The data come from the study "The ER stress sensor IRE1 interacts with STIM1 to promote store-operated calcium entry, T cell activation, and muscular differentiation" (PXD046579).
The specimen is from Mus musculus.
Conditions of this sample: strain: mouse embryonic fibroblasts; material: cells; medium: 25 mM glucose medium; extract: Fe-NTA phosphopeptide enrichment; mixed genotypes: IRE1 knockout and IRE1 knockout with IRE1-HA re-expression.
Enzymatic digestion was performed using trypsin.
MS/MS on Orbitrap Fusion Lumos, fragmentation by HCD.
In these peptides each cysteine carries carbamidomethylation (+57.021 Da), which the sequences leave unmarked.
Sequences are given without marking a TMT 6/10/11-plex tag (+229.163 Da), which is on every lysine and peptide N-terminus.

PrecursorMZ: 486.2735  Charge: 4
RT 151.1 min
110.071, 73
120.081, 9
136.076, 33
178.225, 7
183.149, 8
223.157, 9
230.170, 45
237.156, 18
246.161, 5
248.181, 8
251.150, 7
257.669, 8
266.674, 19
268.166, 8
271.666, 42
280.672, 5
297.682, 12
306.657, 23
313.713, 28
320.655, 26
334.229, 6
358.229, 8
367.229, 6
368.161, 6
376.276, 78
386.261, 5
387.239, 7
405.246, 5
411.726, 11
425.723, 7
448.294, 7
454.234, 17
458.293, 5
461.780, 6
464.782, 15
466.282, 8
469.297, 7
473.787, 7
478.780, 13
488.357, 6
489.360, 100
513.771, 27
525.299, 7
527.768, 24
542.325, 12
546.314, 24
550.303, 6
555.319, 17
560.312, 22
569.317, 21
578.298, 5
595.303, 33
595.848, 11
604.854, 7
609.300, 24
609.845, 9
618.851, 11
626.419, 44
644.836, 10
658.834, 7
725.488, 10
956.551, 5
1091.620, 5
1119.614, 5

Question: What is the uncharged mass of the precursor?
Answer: Mass (neutral) 1941.065 Da, computed as (m/z − 1.00728) × 4.

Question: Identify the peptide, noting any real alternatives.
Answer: SRS[Phospho]PLGFYVHLK [secure]

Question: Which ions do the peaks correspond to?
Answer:
376.276,y1
489.360,y2
626.419,y3
313.713,y3++
725.488,y4
237.156,b2++
320.655,b3++
425.723,b5++
454.234,b6++
527.768,b7++
609.300,b8++
658.834,b9++
542.325,b3-H3PO4
271.666,b3-H3PO4++
405.246,b6-H3PO4++
956.551,b7-H3PO4
478.780,b7-H3PO4++
1119.614,b8-H3PO4
560.312,b8-H3PO4++
609.845,b9-H3PO4++
461.780,precursor-H3PO4++++
223.157,internal-HL-CO
251.150,internal-HL
268.166,internal-PLG
368.161,internal-GFY
578.298,internal-PLGFY
110.071,imm(H)
120.081,imm(F)
136.076,imm(Y)
230.170,cleaved tag